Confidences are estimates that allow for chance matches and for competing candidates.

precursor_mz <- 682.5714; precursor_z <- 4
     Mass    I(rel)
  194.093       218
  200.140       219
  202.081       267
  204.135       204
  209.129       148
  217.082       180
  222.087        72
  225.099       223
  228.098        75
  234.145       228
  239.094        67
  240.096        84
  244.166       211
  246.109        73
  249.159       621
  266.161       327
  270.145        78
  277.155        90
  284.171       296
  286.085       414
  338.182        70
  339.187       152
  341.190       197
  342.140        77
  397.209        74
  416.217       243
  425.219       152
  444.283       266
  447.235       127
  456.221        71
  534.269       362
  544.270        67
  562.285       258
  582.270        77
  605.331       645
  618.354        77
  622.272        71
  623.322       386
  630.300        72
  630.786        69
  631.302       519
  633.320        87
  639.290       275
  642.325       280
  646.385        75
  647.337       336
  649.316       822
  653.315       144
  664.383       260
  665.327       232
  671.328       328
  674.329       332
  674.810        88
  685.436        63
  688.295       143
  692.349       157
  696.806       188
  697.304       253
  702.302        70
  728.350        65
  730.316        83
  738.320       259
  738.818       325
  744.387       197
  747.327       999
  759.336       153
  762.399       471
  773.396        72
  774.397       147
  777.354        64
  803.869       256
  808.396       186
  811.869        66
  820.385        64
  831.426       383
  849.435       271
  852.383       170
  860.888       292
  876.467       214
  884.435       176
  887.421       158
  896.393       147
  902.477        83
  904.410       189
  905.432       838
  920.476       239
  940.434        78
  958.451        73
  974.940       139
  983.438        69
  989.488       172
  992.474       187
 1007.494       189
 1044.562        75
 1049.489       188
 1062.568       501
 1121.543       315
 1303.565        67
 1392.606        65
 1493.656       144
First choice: KSSTSASISASNITDNNGSPHHSYHK
ID confidence: 0.99
Alternative assignments: n/a
Modifications: none
Calculated mass: 2726.2644 Da
Intensity explained: 59%
Backbone bonds with an ion: 19 of 25
From protein: Cell division control protein 24 (CDC24, P11433)
Residues the ladder does not order: K1-A6, H25-K26
Assigned peaks: int(SN) 202.081, int(TD) 217.082, int(HS) 225.099, int(SAS-H2O) 228.098, int(SAS) 246.109, y2-H2O 266.161, y2 284.171, b9-H2O 2+ 416.217, b9 2+ 425.219, y3 447.235, y4 534.269, b6-H2O 544.270, b6 562.285, y10 2+ 582.270, int(PHHSY) 622.272, y11-NH3 2+ 630.786, b7-H2O 631.302, y11 2+ 639.290, b7 649.316, y5-H2O 653.315, y5 671.328, y12-NH3 2+ 688.295, y12 2+ 696.806, y12 2+ 13C 697.304, y13-H2O 2+ 738.320, y13-NH3 2+ 738.818, b8-H2O 744.387, y13 2+ 747.327, int(PHHSYH) 759.336, b8 762.399, y14 2+ 803.869, y6 808.396, b9-H2O 831.426, b9 849.435, y15-NH3 2+ 852.383, y15 2+ 860.888, y7-H2O 887.421, y16 2+ 904.410, y7 905.432, b10 920.476, y18-NH3 2+ 974.940, y18 2+ 983.438, b11-H2O 989.488, y8 992.474, b11 1007.494, y9 1049.489, b12 1121.543, y12 1392.606, y13 1493.656

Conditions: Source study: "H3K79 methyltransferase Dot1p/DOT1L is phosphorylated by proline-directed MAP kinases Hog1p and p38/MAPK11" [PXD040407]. The biological source of the sample is Saccharomyces cerevisiae. The sample: material: purified Dot1p protein (gel band). The protease used was trypsin. Mass spectrometer: Q Exactive HF.